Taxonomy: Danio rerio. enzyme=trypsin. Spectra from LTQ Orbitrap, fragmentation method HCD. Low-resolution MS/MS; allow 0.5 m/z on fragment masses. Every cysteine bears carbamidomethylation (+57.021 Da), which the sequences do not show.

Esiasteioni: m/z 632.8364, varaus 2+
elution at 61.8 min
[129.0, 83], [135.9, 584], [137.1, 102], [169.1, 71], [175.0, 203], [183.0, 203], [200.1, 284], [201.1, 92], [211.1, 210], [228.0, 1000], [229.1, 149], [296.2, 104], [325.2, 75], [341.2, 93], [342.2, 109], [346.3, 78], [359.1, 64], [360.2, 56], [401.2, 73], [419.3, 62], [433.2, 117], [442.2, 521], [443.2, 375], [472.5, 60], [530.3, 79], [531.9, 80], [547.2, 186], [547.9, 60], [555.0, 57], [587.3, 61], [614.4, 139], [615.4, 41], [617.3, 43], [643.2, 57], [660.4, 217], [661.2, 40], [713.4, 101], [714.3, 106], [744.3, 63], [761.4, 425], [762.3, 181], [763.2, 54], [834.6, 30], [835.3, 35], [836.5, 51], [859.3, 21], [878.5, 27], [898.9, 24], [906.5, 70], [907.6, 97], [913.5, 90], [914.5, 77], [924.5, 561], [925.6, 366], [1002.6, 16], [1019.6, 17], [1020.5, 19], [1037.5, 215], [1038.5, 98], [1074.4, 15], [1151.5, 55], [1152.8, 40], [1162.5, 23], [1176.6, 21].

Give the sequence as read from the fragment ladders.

Since the precursor at m/z 632.8364 has charge 2+, its neutral mass is 1263.658 Da.

Starting from water plus a proton (19.018), the y series reads from the C-terminus:
y1 175.0: +156.0 = R
y ion 433.2: +258.2 = possibly E + E
y ion 547.2: +114.0 = N
y ion 660.4: +113.2 = L/I
y ion 761.4: +101.0 = T
y ion 924.5: +163.1 = Y
y ion 1037.5: +113.0 = L/I
y ion 1151.5: +114.0 = N
Beyond the last y ion, up to the whole peptide (MH+): 113.2 = L/I

b series, N-terminal end first, starting from the mass of a proton (1.007):
b2 228.0: +227.0 = possibly A + R, or K/Q + V, or L/I + N (order not shown)
b3 341.2: +113.2 = L/I

These singly charged ions give only part of the sequence: LNLYTLN<258.2>R. Mass does not tell L from I, so L stands for either.

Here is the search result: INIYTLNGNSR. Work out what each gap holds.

Gap 258.2 -> GNS (258.096)
Total: 1263.657 Da calculated, 1263.658 Da from the precursor.

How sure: 0.99
Ion assignments:
ion	m/z
imm Y	135.9
y(1)	175.0
a(2)	200.1
b(2)-NH3	211.1
b(2)	228.0
b(3)	341.2
y(3)-NH3	359.1
y(4)	433.2
y(5)	547.2
b(5)-H2O	587.3
y(6)	660.4
y(6) M+1	661.2
y(7)-NH3	744.3
y(7)	761.4
y(7) M+1	762.3
y(8)-H2O	906.5
y(8)	924.5
y(8) M+1	925.6
y(9)-H2O	1019.6
y(9)-NH3	1020.5
y(9)	1037.5
y(9) M+1	1038.5
y(10)	1151.5